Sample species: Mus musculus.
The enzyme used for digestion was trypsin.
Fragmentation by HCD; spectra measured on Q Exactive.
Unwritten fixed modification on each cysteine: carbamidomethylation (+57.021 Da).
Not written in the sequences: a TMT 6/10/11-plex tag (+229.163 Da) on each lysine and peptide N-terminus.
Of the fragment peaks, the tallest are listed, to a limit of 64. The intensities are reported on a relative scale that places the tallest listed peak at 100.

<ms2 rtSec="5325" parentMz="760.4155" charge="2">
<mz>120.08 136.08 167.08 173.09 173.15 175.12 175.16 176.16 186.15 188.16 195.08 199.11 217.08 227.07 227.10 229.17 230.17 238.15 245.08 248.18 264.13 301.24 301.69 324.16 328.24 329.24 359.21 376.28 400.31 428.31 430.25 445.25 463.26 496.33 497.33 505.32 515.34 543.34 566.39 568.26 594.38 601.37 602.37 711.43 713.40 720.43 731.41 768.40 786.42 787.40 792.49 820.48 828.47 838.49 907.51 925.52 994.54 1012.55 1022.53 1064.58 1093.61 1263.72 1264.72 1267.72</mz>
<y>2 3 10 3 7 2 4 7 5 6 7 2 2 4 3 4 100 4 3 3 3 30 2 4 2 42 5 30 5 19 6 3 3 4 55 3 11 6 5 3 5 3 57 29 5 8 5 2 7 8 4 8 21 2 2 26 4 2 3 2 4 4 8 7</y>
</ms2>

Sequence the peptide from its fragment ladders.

The precursor's neutral mass is 1518.816 Da, given m/z 760.4155 and charge 2+.

y ions read from the C-terminal end; the starting point is water plus a proton (19.018):
y1 376.28: +357.26 = K(+229.16)
y2 505.32: +129.04 = E
y3 602.37: +97.05 = P
y4 731.41: +129.04 = E
y5 828.47: +97.06 = P
y6 925.52: +97.05 = P
Subtracting the last y ion from MH+: 594.30 = residues not identified by this step

b-ion ladder, read starting at the N-terminus, from a single proton (1.007):
b1 329.24: +328.23 = V with the terminal +229.16
b2 428.31: +99.07 = V

Given the precursor mass, the b ion at 428.31 and the y ion at 925.52 break bonds that are 167.00 apart: S(+79.97)

With a calculated mass of 1518.810 Da, VVS(ph)PPEPEK is the matched peptide.

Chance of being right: 0.99
Ion assignments: [(376.28, "y1 +K"), (505.32, "y2 +E"), (602.37, "y3 +P"), (731.41, "y4 +E"), (828.47, "y5 +P"), (925.52, "y6 +P"), (463.26, "y6++"), (329.24, "b1 +V"), (428.31, "b2 +V"), (713.40, "y4-H2O"), (907.51, "y6-H2O"), (994.54, "y7-H3PO4"), (1093.61, "y8-H3PO4"), (497.33, "b3-H3PO4"), (594.38, "b4-H3PO4"), (820.48, "b6-H3PO4"), (301.24, "a1"), (400.31, "a2"), (711.43, "precursor-H3PO4++"), (199.11, "int(PE-CO)"), (227.10, "int(PE)"), (324.16, "int(PPE)"), (230.17, "intact tag")]